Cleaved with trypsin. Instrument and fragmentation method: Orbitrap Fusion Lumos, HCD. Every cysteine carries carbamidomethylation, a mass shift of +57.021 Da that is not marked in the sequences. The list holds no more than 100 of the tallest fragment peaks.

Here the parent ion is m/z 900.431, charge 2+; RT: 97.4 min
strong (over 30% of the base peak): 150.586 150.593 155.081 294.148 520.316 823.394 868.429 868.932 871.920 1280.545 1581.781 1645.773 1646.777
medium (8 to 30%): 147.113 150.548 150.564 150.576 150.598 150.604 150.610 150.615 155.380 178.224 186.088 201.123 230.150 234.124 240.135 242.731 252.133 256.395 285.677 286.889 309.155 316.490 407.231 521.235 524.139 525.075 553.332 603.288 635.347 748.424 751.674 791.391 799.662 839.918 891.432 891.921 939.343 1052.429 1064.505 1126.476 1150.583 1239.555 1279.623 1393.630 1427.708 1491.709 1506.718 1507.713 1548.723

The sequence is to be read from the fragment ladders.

Neutral precursor mass: 1798.847 Da, from m/z 900.431 at charge 2+.

y ladder, starting at 19.018 for water plus a proton, read from the C-terminus:
y1 147.113: +128.095 = K
y2 294.148: +147.035 = M(+15.99)
y3 407.231: +113.083 = L/I
y4 520.316: +113.085 = L/I
y5 635.347: +115.031 = D
y6 748.424: +113.077 = L/I
y ion 1150.583: +402.159 = residues left unassigned
y ion 1279.623: +129.040 = E
y ion 1491.709: +212.086 = a gap, perhaps D + P
y ion 1548.723: +57.014 = G
y ion 1645.773: +97.050 = P
Between the last y ion and the whole peptide (MH+): 154.08 = a gap, perhaps G + P

The b ions, taken from the N-terminus, build up from a proton (1.007):
b2 155.081: +154.074 = a gap, perhaps G + P
b3 252.133: +97.052 = P
b4 309.155: +57.022 = G
b6 521.235: +212.080 = a gap, perhaps D + P
b ion 939.343: +418.108 = residues left unassigned
b ion 1052.429: +113.086 = L/I
b ion 1280.545: +228.116 = a gap, perhaps D + L/I, or E + V
b ion 1393.630: +113.085 = L/I
b ion 1506.718: +113.088 = L/I
Whole peptide (MH+, less water) minus the last b ion: 275.13 = a gap, perhaps F + Q, or K + M(+15.99)

Between the cleavages of b 939.343 and y 1150.583, by the precursor mass: 289.06 = a gap, perhaps C(+57.02) + E

Sequence with mass gaps: [gap 154.074]PG[gap 212.080]E[gap 289.06]LLDLLM(ox)K. Any L could be I.

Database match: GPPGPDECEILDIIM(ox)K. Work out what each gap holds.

GP accounts for the 154.074 gap (calc. 154.074).
PD accounts for the 212.080 gap (calc. 212.080).
C(cam)E accounts for the 289.06 gap (calc. 289.073).
Whole peptide: calculated 1798.848 Da, measured 1798.847.

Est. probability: 99%
Ions assigned:
  1646.777 y_14 M+1
  1645.773 y_14
  868.932 prec-64(2+) M+1
  868.429 prec-64(2+)
  155.081 b_2
  1581.781 y_14-64
  871.920 y_15(2+)
  294.148 y_2
  520.316 y_4
  823.394 y_14(2+)
  1280.545 b_12
  1548.723 y_13
  791.391 y_14-64(2+)
  1393.630 b_13
  1491.709 y_12
  309.155 b_4
  748.424 y_6
  1052.429 b_10
  147.113 y_1
  635.347 y_5
  407.231 y_3
  1507.713 b_14 M+1
  891.432 prec-18(2+)
  252.133 b_3
  1427.708 y_12-64
  839.918 y_15-64(2+)
  1150.583 y_9
  1279.623 y_10
  1506.718 b_14
  939.343 b_9
  891.921 prec-17(2+)
  230.150 y_2-64
  521.235 b_6
  234.124 b_3-18